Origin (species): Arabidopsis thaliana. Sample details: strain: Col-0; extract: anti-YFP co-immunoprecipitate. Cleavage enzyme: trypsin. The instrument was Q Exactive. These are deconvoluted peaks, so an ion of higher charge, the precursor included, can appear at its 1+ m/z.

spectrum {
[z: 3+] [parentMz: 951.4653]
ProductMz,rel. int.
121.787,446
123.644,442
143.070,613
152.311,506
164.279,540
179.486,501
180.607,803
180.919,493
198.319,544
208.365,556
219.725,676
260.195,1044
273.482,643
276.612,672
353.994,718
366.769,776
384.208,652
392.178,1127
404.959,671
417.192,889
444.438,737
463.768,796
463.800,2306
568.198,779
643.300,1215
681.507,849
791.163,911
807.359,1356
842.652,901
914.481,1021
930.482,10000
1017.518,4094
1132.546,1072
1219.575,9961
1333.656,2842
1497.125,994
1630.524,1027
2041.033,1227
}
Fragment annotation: 260.195: y2, 930.482: y9, 1017.518: y10, 1132.546: y11, 1219.575: y12, 417.192: b4, 392.178: internal EYV
Suggested sequence: LSSEYVEGNQGGSLVLSDSPQDSTAALK (prob. 60%)
Precursor neutral mass: 2851.374 Da